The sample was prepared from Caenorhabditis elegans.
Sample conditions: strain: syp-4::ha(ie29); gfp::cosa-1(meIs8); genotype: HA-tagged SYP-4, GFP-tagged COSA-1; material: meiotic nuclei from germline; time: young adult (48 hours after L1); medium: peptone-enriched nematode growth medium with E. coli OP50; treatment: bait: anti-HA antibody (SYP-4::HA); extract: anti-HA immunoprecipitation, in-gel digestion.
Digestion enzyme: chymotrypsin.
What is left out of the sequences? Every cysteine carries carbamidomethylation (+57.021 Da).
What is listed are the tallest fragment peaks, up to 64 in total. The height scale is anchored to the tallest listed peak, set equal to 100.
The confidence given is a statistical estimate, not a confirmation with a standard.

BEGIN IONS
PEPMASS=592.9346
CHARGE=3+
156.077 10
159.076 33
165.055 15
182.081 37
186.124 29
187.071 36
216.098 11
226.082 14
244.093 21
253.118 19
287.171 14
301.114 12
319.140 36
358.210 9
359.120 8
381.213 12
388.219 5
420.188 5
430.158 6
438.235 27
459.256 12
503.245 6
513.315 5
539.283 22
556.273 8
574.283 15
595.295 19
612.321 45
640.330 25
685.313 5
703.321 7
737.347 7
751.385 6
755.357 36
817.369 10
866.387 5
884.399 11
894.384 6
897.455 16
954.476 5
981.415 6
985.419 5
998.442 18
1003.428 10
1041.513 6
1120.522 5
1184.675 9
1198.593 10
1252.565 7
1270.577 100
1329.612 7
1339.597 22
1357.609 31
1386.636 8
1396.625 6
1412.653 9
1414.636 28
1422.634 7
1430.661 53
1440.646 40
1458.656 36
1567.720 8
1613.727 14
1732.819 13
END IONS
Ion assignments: 182.081 is y1, 226.082 is internal-GEG-H2O, 244.093 is internal-GEG, 319.140 is y2, 420.188 is y3, 595.295 is b5-NH3, 612.321 is b5, 751.385 is b7-NH3, 897.455 is b8, 954.476 is b9, 1041.513 is b10, 1252.565 is b12-H2O, 1270.577 is b12, 1329.612 is a13, 1339.597 is b13-H2O, 1357.609 is b13, 1430.661 is a14, 1440.646 is b14-H2O, 1458.656 is b14
Best hit: RSRPDVGEGSNDSTHY
Posterior probability: 99%
Lower-ranked matches: none found
Modifications: none
Monoisotopic mass: 1775.7823 Da
Error: -0.2 ppm
Share of listed intensity explained: 46%
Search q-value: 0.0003
Protein: Protein arginine N-methyltransferase 5 (prmt-5, P46580)
Residues: 335-350
Precursor neutral mass: 1775.782 Da
Order taken from the database: R1-D5, V6-E8, N11-D12